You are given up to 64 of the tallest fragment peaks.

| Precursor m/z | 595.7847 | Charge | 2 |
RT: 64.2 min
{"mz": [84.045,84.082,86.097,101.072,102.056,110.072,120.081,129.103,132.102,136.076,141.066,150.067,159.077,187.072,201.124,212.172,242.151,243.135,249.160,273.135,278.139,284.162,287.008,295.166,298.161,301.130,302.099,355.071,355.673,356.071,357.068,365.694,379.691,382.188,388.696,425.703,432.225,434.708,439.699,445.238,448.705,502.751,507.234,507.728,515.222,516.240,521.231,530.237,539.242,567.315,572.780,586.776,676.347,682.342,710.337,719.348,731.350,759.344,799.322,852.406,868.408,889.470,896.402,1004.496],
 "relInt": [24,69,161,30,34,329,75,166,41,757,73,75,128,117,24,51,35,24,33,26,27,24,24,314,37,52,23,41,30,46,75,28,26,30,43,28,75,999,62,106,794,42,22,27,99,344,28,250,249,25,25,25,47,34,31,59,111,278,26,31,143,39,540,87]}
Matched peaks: y1 (132.102), y2 (295.166), y3 (432.225), y5 (676.347), y7 (889.470), y7++ (445.238), y8 (1004.496), y8++ (502.751), b2 (187.072), b3 (302.099), b5 (515.222), b7 (759.344), b8 (896.402), b8++ (448.705), b9++ (530.237), b8-H2O++ (439.699), b9-H2O++ (521.231), a2 (159.077), a7 (731.350), a8 (868.408), precursor-H2O++ (586.776), HY-CO internal (273.135), HY internal (301.130), PFH internal (382.188), immonium E-H2O (84.045), immonium L/I (86.097), immonium E (102.056), immonium H (110.072), immonium F (120.081), immonium Y (136.076)
Candidate: GEDGRPFHYL
Match confidence: very high
Elemental formula: C54H75N15O16
Cleavages seen: 6 of 9
Species: Homo sapiens

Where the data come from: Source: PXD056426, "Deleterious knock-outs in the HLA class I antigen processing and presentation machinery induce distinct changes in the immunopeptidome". In terms of species, the sample is from Homo sapiens. Sample details: strain: HAP1; material: cultured cells; extract: HLA class I immunopeptides (W6/32 immunoprecipitation). These are peptides measured without any protease digest. Instrument: Q Exactive HF, HCD.